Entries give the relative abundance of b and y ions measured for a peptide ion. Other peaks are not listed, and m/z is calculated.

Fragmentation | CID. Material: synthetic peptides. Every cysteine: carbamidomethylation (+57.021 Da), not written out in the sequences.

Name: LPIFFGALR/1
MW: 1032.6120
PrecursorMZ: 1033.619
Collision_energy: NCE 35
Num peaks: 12
324.228 3 b3+
359.240 3 y3+
416.262 10 y4+
471.297 10 b4+
563.330 23 y5+
618.365 14 b5+
675.386 21 b6+
710.398 34 y6+
746.424 100 b7+
823.482 21 y7+
859.508 42 b8+
920.535 18 y8+

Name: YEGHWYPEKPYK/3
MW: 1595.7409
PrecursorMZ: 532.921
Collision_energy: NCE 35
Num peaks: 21
293.113 11 b2+
350.135 2 b3+
381.213 16 y6++
407.229 6 y3+
418.672 3 b6++
462.745 3 y7++
467.198 1 b7++
487.194 4 b4+
555.785 3 y8++
624.314 7 y9++
644.293 6 b10++
652.825 100 y10++
664.366 3 y5+
673.273 7 b5+
717.346 26 y11++
725.825 3 b11++
761.419 29 y6+
836.336 12 b6+
924.483 4 y7+
1062.432 2 b8+
1110.562 4 y8+

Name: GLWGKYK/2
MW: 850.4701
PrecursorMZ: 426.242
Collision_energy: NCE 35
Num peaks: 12
147.113 2 y1+
171.113 14 b2+
310.176 6 y2+
341.190 100 y5++
357.192 6 b3+
397.732 7 y6++
414.214 3 b4+
438.271 2 y3+
495.293 56 y4+
542.309 3 b5+
681.372 89 y5+
705.372 7 b6+

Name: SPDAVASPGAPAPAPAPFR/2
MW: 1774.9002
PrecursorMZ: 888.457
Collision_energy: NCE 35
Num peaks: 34
300.119 2 b3+
371.156 7 b4+
419.240 7 y3+
470.225 13 b5+
526.288 1 y11++
541.262 14 b6+
574.814 2 y12++
587.330 17 y5+
618.330 28 y13++
628.294 21 b7+
653.849 2 y14++
658.367 2 y6+
703.383 3 y15++
725.346 4 b8+
738.902 4 y16++
755.420 21 y7+
782.368 10 b9+
796.415 5 y17++
826.457 6 y8+
844.941 6 y18++
853.405 33 b10+
923.510 52 y9+
950.458 2 b11+
994.547 5 y10+
1021.495 11 b12+
1051.568 8 y11+
1118.548 2 b13+
1148.621 100 y12+
1189.585 9 b14+
1235.653 44 y13+
1306.690 30 y14+
1357.675 7 b16+
1405.759 5 y15+
1601.796 2 b18+

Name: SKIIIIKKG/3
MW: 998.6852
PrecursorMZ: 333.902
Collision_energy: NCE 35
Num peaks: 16
204.134 23 y2+
216.134 14 b2+
221.655 1 b4++
223.160 14 y4++
278.197 2 b5++
279.702 22 y5++
329.218 5 b3+
392.786 100 y7++
398.786 2 b7++
442.302 53 b4+
445.313 58 y4+
456.834 14 y8++
462.834 5 b8++
555.386 17 b5+
558.397 37 y5+
671.481 3 y6+

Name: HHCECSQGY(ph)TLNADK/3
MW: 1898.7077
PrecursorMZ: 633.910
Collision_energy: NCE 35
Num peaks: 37
218.082 2 b3++
262.140 6 y2+
275.125 10 b2+
282.603 7 b4++
331.179 2 y6++
333.177 7 y3+
362.618 40 b5++
406.134 17 b6++
435.156 8 b3+
447.220 21 y4+
452.694 6 y7++
470.163 56 b7++
481.205 43 y8++
498.674 21 b8++
545.234 19 y9++
560.304 16 y5+
564.198 21 b4+
588.750 20 y10++
620.189 41 b9++
661.352 49 y6+
668.766 10 y11++
670.713 9 b10++
724.229 16 b5+
727.255 8 b11++
733.287 3 y12++
784.276 11 b12++
811.261 18 b6+
813.302 11 y13++
819.795 14 b13++
877.308 20 b14++
904.381 26 y7+
939.320 21 b7+
961.403 100 y8+
996.341 2 b8+
1089.461 2 y9+
1176.493 3 y10+
1239.371 2 b9+

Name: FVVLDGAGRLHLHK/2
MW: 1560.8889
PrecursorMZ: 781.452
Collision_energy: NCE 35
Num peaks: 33
247.144 9 b2+
284.172 11 y2+
346.213 11 b3+
397.256 9 y3+
430.764 4 y7++
459.297 2 b4+
466.283 2 y8++
494.794 28 y9++
534.315 7 y4+
552.307 4 y10++
574.324 22 b5+
583.327 15 b11++
608.849 20 y11++
631.345 4 b6+
639.870 17 b12++
647.399 9 y5+
658.383 22 y12++
702.382 4 b7+
707.917 4 y13++
708.399 100 b13++
759.404 7 b8+
803.500 4 y6+
860.521 22 y7+
915.505 13 b9+
931.558 4 y8+
988.580 67 y9+
1028.589 22 b10+
1103.607 13 y10+
1165.648 28 b11+
1216.691 7 y11+
1278.732 57 b12+
1315.759 2 y12+
1415.791 4 b13+

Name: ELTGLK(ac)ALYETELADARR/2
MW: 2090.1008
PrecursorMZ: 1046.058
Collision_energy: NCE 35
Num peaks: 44
331.220 2 y2+
344.182 2 b3+
401.203 5 b4+
402.257 77 y3+
514.287 5 b5+
516.292 2 b9++
517.284 10 y4+
530.773 5 y9++
588.321 2 y5+
612.304 2 y10++
631.337 3 b11++
668.846 7 y11++
684.393 24 b6+
695.859 3 b12++
701.405 19 y6+
704.365 18 y12++
752.401 4 b13++
755.430 13 b7+
787.919 3 b14++
789.418 28 y13++
830.448 6 y7+
845.433 3 b15++
845.960 11 y14++
868.514 12 b8+
874.471 27 y15++
880.951 7 b16++
924.994 26 y16++
931.496 27 y8+
981.536 100 y17++
1031.577 20 b9+
1060.538 5 y9+
1160.620 14 b10+
1223.601 10 y10+
1261.667 4 b11+
1336.686 9 y11+
1390.710 42 b12+
1407.723 9 y12+
1503.794 7 b13+
1574.831 3 b14+
1577.828 3 y13+
1689.858 12 b15+
1690.912 15 y14+
1848.981 2 y16+
1916.996 13 b17+

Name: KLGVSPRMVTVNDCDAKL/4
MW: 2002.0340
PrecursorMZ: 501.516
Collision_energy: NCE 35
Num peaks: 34
242.186 2 b2+
243.158 2 b5++
260.197 6 y2+
303.649 8 y5++
331.234 12 y3+
357.211 3 b10+++
361.163 15 y6++
369.735 2 b7++
390.234 2 b11+++
418.184 40 y7++
428.248 12 b12+++
435.255 6 b8++
446.261 33 y4+
466.590 34 b13+++
467.719 4 y8++
474.567 3 y12+++
485.308 25 b5+
518.242 4 y9++
519.934 5 b14+++
535.313 53 b10++
558.276 6 b15+++
582.361 7 b6+
584.847 100 b11++
587.959 1 y16+++
606.292 20 y5+
624.654 81 b17+++
633.297 1 y11++
641.869 36 b12++
699.382 19 b13++
721.319 20 y6+
779.397 2 b14++
835.361 10 y7+
836.911 7 b15++
872.429 35 b16++

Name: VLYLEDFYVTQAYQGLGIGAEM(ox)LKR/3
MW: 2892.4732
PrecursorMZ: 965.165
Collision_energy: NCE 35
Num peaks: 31
376.223 6 b3+
410.721 1 y7++
489.307 3 b4+
495.774 2 y9++
580.826 2 y11++
618.350 4 b5+
692.376 1 y5+
726.387 8 y13++
733.377 4 b6+
761.906 14 y14++
763.413 4 y6+
820.435 4 y7+
825.935 18 y15++
876.459 65 y16++
880.445 9 b7+
925.993 60 y17++
933.519 3 y8+
990.540 2 y9+
1007.525 74 y18++
1043.508 7 b8+
1081.059 39 y19++
1138.573 79 y20++
1142.577 9 b9+
1160.646 1 y11+
1203.094 100 y21++
1243.625 2 b10+
1259.636 58 y22++
1341.168 79 y23++
1371.683 1 b11+
1397.710 2 y24++
1442.720 1 b12+

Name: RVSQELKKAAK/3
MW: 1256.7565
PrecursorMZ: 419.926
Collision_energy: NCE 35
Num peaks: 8
329.734 71 y6++
471.267 14 b4+
485.296 43 b8++
520.814 29 b9++
545.377 14 y5+
556.333 86 b10++
600.310 100 b5+
713.394 29 b6+

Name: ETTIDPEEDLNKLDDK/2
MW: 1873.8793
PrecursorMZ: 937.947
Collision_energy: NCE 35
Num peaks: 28
377.167 3 y3+
480.753 1 y8++
490.251 3 y4+
560.256 7 b5+
618.346 3 y5+
658.322 44 y11++
715.836 9 y12++
732.389 5 y6+
772.378 5 y13++
786.352 2 b7+
822.902 11 y14++
845.473 10 y7+
864.894 3 b15++
873.426 12 y15++
915.394 3 b8+
960.500 8 y8+
1030.421 3 b9+
1089.542 6 y9+
1143.505 2 b10+
1218.585 2 y10+
1257.548 3 b11+
1315.638 100 y11+
1385.643 2 b12+
1430.665 22 y12+
1498.727 3 b13+
1543.749 2 y13+
1613.754 12 b14+
1728.781 6 b15+

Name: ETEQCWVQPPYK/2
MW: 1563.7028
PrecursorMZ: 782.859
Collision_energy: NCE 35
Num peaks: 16
407.229 3 y3+
488.199 2 b4+
504.282 100 y4+
539.263 2 y8++
603.292 3 y9++
632.340 33 y5+
648.229 3 b5+
667.814 3 y10++
731.409 14 y6+
834.309 4 b6+
917.488 17 y7+
933.377 12 b7+
1061.436 40 b8+
1077.519 8 y8+
1205.577 2 y9+
1418.604 3 b11+

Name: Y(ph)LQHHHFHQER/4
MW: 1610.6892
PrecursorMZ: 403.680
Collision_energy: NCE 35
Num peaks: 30
175.119 10 y1+
216.614 72 y3++
285.143 46 y4++
304.162 12 y2+
330.827 32 y7+++
348.480 3 b7+++
357.121 17 b2+
358.677 29 y5++
376.513 100 y8+++
380.152 27 b5++
394.166 70 b8+++
419.199 28 y9+++
427.207 34 y6++
432.220 37 y3+
436.852 6 b9+++
448.682 6 b6++
456.894 63 y10+++
479.866 3 b10+++
485.180 4 b3+
495.736 20 y7++
522.216 5 b7++
564.266 10 y8++
569.279 18 y4+
590.745 47 b8++
622.238 6 b4+
654.775 1 b9++
716.347 5 y5+
759.297 6 b5+
896.356 1 b6+
1043.425 1 b7+